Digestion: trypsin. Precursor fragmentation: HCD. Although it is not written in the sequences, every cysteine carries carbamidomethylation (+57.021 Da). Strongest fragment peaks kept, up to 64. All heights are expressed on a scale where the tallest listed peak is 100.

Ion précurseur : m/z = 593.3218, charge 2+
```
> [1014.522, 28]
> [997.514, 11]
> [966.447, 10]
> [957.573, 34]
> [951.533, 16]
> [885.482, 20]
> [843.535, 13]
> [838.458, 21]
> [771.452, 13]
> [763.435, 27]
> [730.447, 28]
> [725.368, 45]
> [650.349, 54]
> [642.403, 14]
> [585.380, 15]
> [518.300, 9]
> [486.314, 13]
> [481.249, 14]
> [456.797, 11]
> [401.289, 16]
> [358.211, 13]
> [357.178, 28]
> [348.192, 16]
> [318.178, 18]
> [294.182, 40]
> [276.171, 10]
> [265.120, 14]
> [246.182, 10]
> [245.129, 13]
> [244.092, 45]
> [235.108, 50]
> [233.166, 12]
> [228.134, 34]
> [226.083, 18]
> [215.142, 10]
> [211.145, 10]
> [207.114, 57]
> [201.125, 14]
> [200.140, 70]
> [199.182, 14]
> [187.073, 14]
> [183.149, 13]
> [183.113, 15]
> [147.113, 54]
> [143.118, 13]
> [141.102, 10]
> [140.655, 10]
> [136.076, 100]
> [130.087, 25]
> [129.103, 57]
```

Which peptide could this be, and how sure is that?
SFILPFYGNK
Confidence: 99%
Runners-up: none in contention

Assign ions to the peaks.
Y immonium	136.076
y1-H2O	129.103
a2	207.114
y1	147.113
b2	235.108
y6	725.368
y1-NH3	130.087
y7	838.458
y3	318.178
b3	348.192
y8	951.533
y4	481.249
internal LPF	358.211